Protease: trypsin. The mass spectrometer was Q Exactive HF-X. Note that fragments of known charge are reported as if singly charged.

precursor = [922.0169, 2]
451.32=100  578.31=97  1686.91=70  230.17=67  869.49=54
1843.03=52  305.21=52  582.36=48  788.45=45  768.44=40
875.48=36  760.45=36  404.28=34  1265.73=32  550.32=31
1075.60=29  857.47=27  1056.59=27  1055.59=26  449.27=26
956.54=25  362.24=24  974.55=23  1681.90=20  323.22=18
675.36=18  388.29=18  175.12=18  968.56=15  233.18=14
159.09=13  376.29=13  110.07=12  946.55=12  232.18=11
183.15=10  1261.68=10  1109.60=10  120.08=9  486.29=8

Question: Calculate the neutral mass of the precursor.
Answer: Subtract 1.00728 from the m/z and multiply the result by 2: 1842.019 Da.

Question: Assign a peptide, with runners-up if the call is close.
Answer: (tmtpro)-GSEPISVTWMK(tmtpro) (confidence 99%)

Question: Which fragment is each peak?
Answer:
  159.09 imm. W
  305.21 tag ion
  362.24 b1
  449.27 b2
  451.32 y1
  550.32 a3
  578.31 b3
  582.36 y2
  675.36 b4
  760.45 a5
  768.44 y3
  788.45 b5
  857.47 b6-H2O
  869.49 y4
  875.48 b6
  946.55 a7
  956.54 b7-H2O
  968.56 y5
  974.55 b7
  1055.59 y6
  1056.59 y6 iso1
  1075.60 b8
  1261.68 b9
  1265.73 y8
  1843.03 precursor

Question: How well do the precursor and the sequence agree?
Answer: The expected m/z is 922.0176, making the error -0.8 ppm.

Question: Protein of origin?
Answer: Titin (TTN, Q8WZ42), residues 4876 to 4886.

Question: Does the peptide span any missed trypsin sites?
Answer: Missed sites: 0.

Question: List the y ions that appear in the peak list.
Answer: y1, y2, y3, y4, y5, y6 and y8.